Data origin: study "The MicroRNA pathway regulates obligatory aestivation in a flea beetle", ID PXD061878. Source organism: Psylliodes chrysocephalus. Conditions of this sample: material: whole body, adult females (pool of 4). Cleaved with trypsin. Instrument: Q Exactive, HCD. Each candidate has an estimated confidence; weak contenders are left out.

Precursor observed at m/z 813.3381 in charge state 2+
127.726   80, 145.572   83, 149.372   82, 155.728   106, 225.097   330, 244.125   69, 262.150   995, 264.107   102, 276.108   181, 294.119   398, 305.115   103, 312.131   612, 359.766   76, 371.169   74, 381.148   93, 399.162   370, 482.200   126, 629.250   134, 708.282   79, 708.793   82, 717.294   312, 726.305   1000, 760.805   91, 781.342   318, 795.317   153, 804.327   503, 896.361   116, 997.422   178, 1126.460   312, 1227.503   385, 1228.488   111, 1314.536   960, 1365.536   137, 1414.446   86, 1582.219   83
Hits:
* SSHSTETDEQFDSR 99%
PTMs: none; Calculated mass: 1624.6601 Da; Matched intensity: 82%; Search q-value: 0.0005; Protein: Cytochrome c oxidase subunit 5A, mitochondrial (PSYICH_LOCUS12015, A0A9P0GJI6); Position in protein: 32-45; Protein's organism: Psylliodes chrysocephalus; Precursor neutral mass: 1624.662 Da; Peptide ends: one end was not made by the enzyme
Annotation:
127.726   80 = none, 145.572   83 = none, 149.372   82 = none, 155.728   106 = none, 225.097   330 = internal SH, 244.125   69 = none, 262.150   995 = y2, 264.107   102 = none, 276.108   181 = none, 294.119   398 = b3-H2O, 305.115   103 = none, 312.131   612 = b3, 359.766   76 = none, 371.169   74 = a4, 381.148   93 = b4-H2O, 399.162   370 = b4, 482.200   126 = b5-H2O, 629.250   134 = b6, 708.282   79 = none, 708.793   82 = none, 717.294   312 = y12-H2O++, 726.305   1000 = y12++, 760.805   91 = y13-H2O++, 781.342   318 = y6, 795.317   153 = none, 804.327   503 = parent-H2O++, 896.361   116 = y7, 997.422   178 = y8, 1126.460   312 = y9, 1227.503   385 = y10, 1228.488   111 = none, 1314.536   960 = y11, 1365.536   137 = none, 1414.446   86 = none, 1582.219   83 = none